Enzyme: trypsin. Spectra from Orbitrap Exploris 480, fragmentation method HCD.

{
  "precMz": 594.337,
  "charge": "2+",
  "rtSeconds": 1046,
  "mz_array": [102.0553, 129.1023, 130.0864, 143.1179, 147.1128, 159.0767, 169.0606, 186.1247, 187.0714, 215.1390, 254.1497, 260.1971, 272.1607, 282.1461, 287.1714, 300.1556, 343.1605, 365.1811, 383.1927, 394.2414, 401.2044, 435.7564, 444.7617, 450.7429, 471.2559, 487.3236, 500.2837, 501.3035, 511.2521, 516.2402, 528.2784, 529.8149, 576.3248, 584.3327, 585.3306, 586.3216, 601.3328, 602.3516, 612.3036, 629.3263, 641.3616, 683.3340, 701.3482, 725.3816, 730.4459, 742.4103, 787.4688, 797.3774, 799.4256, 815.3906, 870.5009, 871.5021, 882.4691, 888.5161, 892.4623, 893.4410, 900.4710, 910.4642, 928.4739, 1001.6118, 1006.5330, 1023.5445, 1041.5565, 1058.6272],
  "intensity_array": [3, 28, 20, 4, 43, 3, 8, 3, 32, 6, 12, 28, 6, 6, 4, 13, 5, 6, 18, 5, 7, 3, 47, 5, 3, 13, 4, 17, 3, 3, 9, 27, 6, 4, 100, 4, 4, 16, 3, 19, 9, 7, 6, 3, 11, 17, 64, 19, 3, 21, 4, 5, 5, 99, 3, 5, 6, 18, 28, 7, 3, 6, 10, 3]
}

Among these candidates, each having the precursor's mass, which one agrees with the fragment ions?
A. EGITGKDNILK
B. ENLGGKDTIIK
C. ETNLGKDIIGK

It's A: EGITGKDNILK. The number of matched b and y ions is 20 for A, 8 for B and 5 for C.

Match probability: 99%
Fragment ions: a1+ at 102.0553, y1-H2O+ at 129.1023, y1-NH3+ at 130.0864, y1+ at 147.1128, a2+ at 159.0767, b2-H2O+ at 169.0606, int GK at 186.1247, b2+ at 187.0714, int IT at 215.1390, y2+ at 260.1971, a3+ at 272.1607, b3-H2O+ at 282.1461, int TGK at 287.1714, b3+ at 300.1556, int DNI at 343.1605, b4-H2O+ at 383.1927, y7++ at 394.2414, b4+ at 401.2044, y8-H2O++ at 435.7564, y8++ at 444.7617, int KDNI at 471.2559, y4+ at 487.3236, y9++ at 501.3035, y10++ at 529.8149, precursor-H2O++ at 585.3306, b6+ at 586.3216, y5+ at 602.3516, b7-H2O+ at 683.3340, b7+ at 701.3482, y6+ at 730.4459, y7+ at 787.4688, b8-H2O+ at 797.3774, b8+ at 815.3906, y8-H2O+ at 870.5009, y8+ at 888.5161, b9-H2O+ at 910.4642, b9+ at 928.4739, b10-H2O+ at 1023.5445, b10+ at 1041.5565, y10+ at 1058.6272